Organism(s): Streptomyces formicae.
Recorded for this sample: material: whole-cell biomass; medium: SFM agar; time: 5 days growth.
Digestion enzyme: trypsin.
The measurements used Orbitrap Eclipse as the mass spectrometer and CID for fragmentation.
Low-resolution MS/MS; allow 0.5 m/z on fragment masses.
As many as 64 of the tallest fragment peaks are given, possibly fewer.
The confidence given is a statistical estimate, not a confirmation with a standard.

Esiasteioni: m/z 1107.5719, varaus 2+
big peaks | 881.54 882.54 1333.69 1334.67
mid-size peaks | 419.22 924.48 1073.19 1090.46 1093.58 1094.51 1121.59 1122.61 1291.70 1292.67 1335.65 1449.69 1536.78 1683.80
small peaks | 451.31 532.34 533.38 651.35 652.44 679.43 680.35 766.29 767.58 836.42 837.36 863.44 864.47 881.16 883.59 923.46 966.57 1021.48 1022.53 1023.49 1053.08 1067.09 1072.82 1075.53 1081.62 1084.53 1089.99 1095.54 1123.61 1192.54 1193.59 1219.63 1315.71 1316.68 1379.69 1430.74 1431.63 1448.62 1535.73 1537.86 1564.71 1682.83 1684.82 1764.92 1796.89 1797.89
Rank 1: [TMTpro]-NIFSDPDVVSGQAEYLR
Probability correct: 99%
Other candidates: none found
Modifications: a TMTpro tag on the N-terminus; Chemical formula: C92[13C]7H153N23[15N]2O32; Calculated monoisotopic mass: 2213.1289 Da; Error: +0.2 ppm; Backbone bonds with an ion: 11 of 16; From protein: Glycosyl hydrolase (KY5_7386, A0A291QLP8); Protein's organism: Streptomyces formicae; Order not fixed by the main ion series: P6-D7, G11-Q12, A13-E14, Y15-R17
What each peak is: 419.22 (b1), 451.31 (y3), 532.34 (b2), 651.35 (y5), 679.43 (b3), 836.42 (y7), 863.44 (b5-18), 864.47 (b5-17), 881.54 (b5), 882.54 (b5 M+1), 923.46 (y8), 1022.53 (y9), 1075.53 (b7-18), 1093.58 (b7), 1094.51 (b7 M+1), 1121.59 (y10), 1192.54 (b8), 1291.70 (b9), 1315.71 (y12-18), 1316.68 (y12-17), 1333.69 (y12), 1430.74 (y13-18), 1431.63 (y13-17), 1448.62 (y13), 1682.83 (y15)